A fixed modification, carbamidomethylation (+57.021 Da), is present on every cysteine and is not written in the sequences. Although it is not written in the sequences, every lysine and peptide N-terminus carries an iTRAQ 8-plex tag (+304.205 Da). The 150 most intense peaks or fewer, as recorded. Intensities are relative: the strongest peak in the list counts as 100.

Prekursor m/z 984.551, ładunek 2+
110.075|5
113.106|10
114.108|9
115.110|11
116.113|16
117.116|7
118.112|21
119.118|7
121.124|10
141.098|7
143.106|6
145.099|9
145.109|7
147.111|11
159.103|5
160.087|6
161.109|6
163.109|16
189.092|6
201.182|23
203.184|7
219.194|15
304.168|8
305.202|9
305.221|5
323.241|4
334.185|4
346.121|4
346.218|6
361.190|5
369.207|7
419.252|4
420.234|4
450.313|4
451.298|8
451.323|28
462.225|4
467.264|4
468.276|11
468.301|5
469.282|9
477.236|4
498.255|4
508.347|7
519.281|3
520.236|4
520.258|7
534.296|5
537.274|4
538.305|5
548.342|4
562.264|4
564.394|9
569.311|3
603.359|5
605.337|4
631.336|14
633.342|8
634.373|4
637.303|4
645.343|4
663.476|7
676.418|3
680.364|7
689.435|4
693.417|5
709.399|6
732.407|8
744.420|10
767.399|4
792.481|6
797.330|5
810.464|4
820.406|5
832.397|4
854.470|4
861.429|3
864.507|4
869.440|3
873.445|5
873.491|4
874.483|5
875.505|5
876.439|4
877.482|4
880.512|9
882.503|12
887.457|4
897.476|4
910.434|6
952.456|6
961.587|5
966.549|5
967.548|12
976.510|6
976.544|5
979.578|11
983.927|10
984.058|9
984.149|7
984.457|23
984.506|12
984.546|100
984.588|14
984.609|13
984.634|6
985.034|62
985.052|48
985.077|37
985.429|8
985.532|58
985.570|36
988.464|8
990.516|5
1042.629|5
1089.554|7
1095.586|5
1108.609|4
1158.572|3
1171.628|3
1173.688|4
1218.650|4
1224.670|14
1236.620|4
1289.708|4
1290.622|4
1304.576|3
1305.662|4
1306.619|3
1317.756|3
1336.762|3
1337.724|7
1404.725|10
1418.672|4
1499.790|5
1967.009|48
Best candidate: YYLEDTSEVIK
Confidence: almost certain
Close rivals: none found
Explained intensity: 23%
Cleavages seen: 7 of 10
Neutral mass: 1967.087 Da
Residues whose order the peaks leave open: E4-T6, S7-E8
Fragment ions:
mz,ion
451.32,y1
564.39,y2
663.48,y3
1224.67,y8
1337.72,y9
468.28,b1
631.34,b2
744.42,b3
1089.55,b6
1158.57,b7-H2O
984.55,p(2+)
113.11,tag reporter
114.11,tag reporter
115.11,tag reporter
116.11,tag reporter
117.12,tag reporter
118.11,tag reporter
119.12,tag reporter

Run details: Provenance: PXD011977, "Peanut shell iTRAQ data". This sample is of Arachis hypogaea origin. Recorded for this sample: run type: fraction series; material: shell; extract: high-pH reversed-phase peptide fraction; itraq channels: mixed treatment conditions. The proteins had been digested by trypsin. The mass spectrometer used for acquisition was TripleTOF 5600.